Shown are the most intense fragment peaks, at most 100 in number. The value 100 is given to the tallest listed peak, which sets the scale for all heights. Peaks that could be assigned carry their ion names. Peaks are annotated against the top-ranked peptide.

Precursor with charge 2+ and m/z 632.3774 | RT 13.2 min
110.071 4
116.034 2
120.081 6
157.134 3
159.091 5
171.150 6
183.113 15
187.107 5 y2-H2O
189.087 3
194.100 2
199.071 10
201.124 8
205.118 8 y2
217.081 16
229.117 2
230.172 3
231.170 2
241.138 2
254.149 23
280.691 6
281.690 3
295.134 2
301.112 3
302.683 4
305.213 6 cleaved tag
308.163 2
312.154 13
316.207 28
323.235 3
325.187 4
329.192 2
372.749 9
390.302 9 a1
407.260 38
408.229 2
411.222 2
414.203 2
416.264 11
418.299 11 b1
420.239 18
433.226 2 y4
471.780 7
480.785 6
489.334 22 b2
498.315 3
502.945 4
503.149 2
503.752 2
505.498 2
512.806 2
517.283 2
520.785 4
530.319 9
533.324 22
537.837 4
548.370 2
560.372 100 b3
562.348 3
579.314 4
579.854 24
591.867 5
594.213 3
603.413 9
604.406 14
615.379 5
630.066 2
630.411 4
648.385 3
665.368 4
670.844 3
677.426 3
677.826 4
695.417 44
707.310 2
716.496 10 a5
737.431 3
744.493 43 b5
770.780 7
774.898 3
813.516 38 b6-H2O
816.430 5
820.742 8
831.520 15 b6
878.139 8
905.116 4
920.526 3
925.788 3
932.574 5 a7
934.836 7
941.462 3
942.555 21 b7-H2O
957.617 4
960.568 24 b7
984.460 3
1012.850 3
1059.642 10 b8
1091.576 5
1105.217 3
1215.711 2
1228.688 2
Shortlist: {"[TMTpro]-LAAAISEVVS": 0.99}
Mods: a TMTpro tag on the N-terminus; Theoretical neutral mass: 1262.7407 Da; Precursor mass error: -0.3 ppm; Share of listed intensity explained: 38%; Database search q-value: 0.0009; Residues whose order the peaks leave open: A4-I5, V9-S10

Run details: Derived from Homo sapiens. Urea lysis, LysC/trypsin digestion, HLB desalting, TMT labelling with a pooled internal standard per batch, high-pH reversed-phase offline fractionation, nano C18 180-min gradient, data-dependent HCD MS/MS on Orbitrap Astral. Sample details: run type: fraction series; material: spinal cord tissue; extract: high-pH reversed-phase peptide fraction; fraction: 87. The proteins underwent trypsin digestion. Instrument: Orbitrap Astral, HCD.